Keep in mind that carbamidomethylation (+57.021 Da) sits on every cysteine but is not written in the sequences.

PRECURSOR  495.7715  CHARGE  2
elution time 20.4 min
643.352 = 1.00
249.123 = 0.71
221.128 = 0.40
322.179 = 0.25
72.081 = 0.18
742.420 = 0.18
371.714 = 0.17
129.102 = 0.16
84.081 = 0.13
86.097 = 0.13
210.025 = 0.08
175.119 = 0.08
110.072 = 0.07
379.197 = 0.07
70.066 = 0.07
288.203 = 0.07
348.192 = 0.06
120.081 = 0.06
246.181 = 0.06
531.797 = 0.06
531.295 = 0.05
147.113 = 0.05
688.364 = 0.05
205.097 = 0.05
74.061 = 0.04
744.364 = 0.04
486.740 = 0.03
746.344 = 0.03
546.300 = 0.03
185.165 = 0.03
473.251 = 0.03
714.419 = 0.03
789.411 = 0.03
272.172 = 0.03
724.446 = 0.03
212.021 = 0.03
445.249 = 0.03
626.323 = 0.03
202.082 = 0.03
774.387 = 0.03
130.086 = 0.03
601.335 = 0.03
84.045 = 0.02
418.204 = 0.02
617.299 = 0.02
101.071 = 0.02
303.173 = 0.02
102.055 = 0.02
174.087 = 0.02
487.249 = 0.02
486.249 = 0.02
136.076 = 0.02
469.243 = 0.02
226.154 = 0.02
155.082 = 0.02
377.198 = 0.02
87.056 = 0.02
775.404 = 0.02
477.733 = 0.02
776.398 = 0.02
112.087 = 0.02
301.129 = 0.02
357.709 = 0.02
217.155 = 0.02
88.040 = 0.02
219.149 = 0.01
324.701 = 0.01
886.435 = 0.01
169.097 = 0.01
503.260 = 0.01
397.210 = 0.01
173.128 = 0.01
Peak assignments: {"y1": 175.119, "y3": 418.204, "y4": 546.300, "y5": 643.352, "y5²⁺": 322.179, "y6": 742.420, "y6²⁺": 371.714, "b2": 249.123, "b3": 348.192, "b4": 445.249, "y5-NH3": 626.323, "a1": 74.061, "a2": 221.128, "internal PK": 226.154, "internal PKNE": 469.243, "imm. P": 70.066, "imm. V": 72.081, "imm. E-H2O": 84.045, "imm. K-NH3": 84.081, "imm. N": 87.056, "imm. E": 102.055, "imm. R-NH3": 112.087, "imm. F": 120.081}
Ranking: {"TFVPKNER": "confident"}
Modified residues: none
Formula: C44H71N13O13
Calculated monoisotopic mass: 989.5294 Da
Source protein: RNA cytosine C(5)-methyltransferase NSUN2 (NSUN2, Q08J23)
Protein's organism: Homo sapiens
Measured neutral mass: 989.528 Da

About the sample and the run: Organism(s): Homo sapiens. Experimental condition: strain: HEK-293T; material: cells. Digestion enzyme: trypsin. For these measurements the instrument was Q Exactive and fragmentation was done by HCD.